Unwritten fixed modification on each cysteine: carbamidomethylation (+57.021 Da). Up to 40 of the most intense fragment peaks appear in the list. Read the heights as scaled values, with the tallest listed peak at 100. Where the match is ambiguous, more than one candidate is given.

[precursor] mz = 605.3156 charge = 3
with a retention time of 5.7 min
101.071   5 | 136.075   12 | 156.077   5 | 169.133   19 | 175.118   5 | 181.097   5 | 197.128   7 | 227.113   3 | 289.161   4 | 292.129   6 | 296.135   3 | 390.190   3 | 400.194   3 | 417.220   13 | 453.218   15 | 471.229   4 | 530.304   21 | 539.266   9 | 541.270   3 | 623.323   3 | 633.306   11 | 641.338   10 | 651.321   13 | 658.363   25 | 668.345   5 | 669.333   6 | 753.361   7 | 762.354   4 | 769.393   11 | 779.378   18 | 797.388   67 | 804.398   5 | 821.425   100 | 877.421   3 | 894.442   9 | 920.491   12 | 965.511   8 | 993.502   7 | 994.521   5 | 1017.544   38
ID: EGQRPTQPVYQIQNR (confidence 0.99)
Mods: none; Calculated monoisotopic mass: 1812.9231 Da; Mass error: +1.0 ppm; Matched intensity: 88%; Bonds covered: 10 of 14; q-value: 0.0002; Observed mass: 1812.925 Da; Residues the ladder does not order: E1-R4, P5-T6
Peak labels: 101.071 immonium Q | 136.075 immonium Y | 169.133 PV-CO internal | 175.118 y1 | 197.128 PV internal | 227.113 b4-H2O^2 | 289.161 y2 | 292.129 YQ internal | 390.190 b7-H2O^2 | 400.194 y3-NH3 | 417.220 y3 | 453.218 b4-H2O | 471.229 b4 | 530.304 y4 | 641.338 y5-NH3 | 651.321 b6-H2O | 658.363 y5 | 669.333 b6 | 769.393 a7 | 779.378 b7-H2O | 797.388 b7 | 804.398 y6-NH3 | 821.425 y6 | 877.421 b8-NH3 | 894.442 b8 | 920.491 y7 | 965.511 a9 | 993.502 b9 | 1017.544 y8

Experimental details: Digested with trypsin. Spectra from Orbitrap Fusion Lumos.